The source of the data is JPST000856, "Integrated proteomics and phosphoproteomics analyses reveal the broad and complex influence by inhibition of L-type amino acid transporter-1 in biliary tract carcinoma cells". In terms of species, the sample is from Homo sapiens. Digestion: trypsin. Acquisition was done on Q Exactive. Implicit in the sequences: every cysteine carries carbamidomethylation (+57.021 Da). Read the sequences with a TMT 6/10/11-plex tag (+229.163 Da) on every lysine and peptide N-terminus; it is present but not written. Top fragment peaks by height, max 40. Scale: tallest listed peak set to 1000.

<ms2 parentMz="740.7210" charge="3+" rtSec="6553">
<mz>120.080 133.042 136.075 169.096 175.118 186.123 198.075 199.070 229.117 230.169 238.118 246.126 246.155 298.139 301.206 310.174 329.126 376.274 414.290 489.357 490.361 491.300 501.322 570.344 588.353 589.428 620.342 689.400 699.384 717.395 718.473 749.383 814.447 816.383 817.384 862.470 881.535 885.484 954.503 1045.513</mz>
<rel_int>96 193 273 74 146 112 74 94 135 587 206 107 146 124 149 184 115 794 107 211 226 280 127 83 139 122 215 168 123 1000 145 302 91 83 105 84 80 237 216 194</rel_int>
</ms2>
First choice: ALSSEPACLAEIEEDK
Probability correct: 0.99
Modifications: only the fixed ones; Molecular formula: C89[13C]8H160N20[15N]2O34S; Theoretical neutral mass: 2219.1397 Da; Explained intensity: 67%; Bond coverage: 13 of 15; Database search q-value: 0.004; Species: Homo sapiens; Cleavage: one end was not made by the enzyme
Labelled peaks:
133.042,imm. C(cam)
169.096,PA internal
230.169,whole tag
246.155,y2²⁺
298.139,EPA internal
301.206,b1
329.126,PAC internal
376.274,y1
414.290,b2
491.300,y2
501.322,b3
570.344,b4-H2O
588.353,b4
620.342,y3
689.400,a5
699.384,b5-H2O
717.395,b5
749.383,y4
814.447,b6
862.470,y5
885.484,b7
1045.513,b8